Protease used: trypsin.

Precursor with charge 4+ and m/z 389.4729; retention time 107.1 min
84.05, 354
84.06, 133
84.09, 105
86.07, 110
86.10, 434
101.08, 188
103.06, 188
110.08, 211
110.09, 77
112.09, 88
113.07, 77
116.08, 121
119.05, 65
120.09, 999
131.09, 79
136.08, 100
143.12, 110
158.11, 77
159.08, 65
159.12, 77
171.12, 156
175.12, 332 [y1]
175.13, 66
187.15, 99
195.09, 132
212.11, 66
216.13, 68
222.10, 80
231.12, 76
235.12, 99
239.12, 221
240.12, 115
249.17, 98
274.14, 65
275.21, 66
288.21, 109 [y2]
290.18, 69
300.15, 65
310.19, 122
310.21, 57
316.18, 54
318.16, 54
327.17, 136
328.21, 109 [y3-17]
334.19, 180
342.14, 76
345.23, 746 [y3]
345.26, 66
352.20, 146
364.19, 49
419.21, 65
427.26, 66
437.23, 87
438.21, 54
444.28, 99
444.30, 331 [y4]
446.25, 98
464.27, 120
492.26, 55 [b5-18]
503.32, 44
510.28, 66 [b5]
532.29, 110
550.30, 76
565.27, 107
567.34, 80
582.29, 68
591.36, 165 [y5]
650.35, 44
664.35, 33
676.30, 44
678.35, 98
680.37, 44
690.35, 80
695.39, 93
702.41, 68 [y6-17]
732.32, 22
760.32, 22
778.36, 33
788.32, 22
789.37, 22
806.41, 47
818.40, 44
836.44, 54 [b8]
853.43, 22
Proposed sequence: GTLTHPTQQFVGLR
P(correct): 0.90
Molecular formula: C69H111N21O20
Calculated monoisotopic mass: 1553.8314 Da
Measured neutral mass: 1553.862 Da